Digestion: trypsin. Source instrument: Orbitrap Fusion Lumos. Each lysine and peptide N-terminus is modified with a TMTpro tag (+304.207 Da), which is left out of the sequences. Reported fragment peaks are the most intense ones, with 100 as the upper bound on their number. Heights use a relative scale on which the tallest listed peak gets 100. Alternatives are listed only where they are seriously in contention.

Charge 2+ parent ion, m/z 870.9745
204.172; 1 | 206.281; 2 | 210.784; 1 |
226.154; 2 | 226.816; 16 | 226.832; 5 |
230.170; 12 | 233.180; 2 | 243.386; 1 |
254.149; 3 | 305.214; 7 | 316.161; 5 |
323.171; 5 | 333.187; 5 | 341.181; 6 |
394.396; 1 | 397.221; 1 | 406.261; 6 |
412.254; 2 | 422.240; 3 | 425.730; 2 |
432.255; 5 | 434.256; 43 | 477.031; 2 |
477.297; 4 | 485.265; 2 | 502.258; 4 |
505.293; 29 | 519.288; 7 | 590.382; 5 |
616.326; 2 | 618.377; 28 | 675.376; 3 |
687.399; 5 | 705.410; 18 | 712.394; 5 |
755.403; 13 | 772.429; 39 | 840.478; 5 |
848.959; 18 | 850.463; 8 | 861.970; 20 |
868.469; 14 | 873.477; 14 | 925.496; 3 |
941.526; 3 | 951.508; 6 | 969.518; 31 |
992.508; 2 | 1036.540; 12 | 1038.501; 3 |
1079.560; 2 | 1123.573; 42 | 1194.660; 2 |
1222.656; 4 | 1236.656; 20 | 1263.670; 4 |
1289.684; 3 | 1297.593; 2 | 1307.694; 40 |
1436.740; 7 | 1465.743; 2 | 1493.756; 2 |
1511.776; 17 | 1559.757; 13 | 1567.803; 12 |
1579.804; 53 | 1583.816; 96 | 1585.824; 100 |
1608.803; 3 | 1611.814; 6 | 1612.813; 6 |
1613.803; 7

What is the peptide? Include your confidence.
EALSYTPGVSVGTR 99%

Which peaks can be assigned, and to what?
434.256 is b1, 1307.694 is y13, 772.429 is y8, 969.518 is b6, 505.293 is b2, 618.377 is b3, 1236.656 is y12, 861.970 is p-H2O(2+), 705.410 is b4, 868.469 is b5, 873.477 is y9, 755.403 is y8-NH3, 1036.540 is y10, 850.463 is b5-H2O, 519.288 is y5, 305.214 is intact tag, 406.261 is a1, 951.508 is b6-H2O, 341.181 is internal PGVS, 590.382 is a3, 840.478 is a5, 333.187 is y3, 687.399 is b4-H2O, 432.255 is y4, 316.161 is y3-NH3, 1222.656 is b9, 477.297 is a2, 502.258 is y5-NH3, 941.526 is a6, 675.376 is y7, 254.149 is internal PGV, 1289.684 is y13-H2O, 1194.660 is a9

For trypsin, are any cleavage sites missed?
None present.

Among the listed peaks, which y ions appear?
y3, y4, y5, y7, y8, y9, y10, y12 and y13.

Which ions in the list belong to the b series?
b1, b2, b3, b4, b5, b6 and b9.